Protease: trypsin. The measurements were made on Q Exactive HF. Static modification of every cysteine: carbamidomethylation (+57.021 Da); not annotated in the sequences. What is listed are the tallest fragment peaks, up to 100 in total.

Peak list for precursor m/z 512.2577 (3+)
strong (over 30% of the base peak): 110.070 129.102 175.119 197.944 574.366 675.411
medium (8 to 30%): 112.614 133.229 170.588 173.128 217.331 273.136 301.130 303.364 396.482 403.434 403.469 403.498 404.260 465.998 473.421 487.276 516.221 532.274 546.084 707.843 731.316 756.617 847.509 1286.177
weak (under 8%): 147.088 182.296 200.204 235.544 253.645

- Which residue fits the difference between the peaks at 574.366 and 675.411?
  Measured gap 101.045 versus residue mass 101.048: a match to threonine (T).

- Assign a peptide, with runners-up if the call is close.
  HYNTNTETGLTKR
Match confidence: confident

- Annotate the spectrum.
  110.070 imm H; 175.119 y1; 273.136 a2; 301.130 b2; 404.260 y3; 516.221 b4; 574.366 y5; 675.411 y6; 731.316 b6